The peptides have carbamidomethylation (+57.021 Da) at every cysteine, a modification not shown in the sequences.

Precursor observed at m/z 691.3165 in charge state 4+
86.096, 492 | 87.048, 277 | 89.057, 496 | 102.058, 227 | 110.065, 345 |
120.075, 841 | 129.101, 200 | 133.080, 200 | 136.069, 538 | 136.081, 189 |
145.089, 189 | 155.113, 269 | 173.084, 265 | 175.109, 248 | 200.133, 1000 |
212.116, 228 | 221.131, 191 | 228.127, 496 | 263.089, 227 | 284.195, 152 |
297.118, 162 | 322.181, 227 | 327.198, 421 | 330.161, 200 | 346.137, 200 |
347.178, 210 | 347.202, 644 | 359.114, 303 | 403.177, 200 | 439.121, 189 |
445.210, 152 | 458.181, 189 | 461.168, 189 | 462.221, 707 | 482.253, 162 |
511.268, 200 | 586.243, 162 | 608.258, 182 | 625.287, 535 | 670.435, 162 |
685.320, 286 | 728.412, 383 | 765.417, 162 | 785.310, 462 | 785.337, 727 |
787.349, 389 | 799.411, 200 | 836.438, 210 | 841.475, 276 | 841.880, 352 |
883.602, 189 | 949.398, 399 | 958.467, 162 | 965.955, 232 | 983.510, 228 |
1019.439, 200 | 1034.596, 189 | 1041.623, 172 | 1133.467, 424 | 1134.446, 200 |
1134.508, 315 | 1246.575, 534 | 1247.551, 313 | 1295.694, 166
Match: NLVGGEDFFTDLVHLNAYCYDATK (toss-up, 60%)
Measured neutral mass: 2761.237 Da
Fragment matches: 841.880 -> y14 2+; 965.955 -> y16 2+; 327.198 -> b3; 685.320 -> b7; 129.101 -> y1-H2O; 86.096 -> imm. L/I

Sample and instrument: The sample: organism: Helicobacter pylori. Protease: trypsin.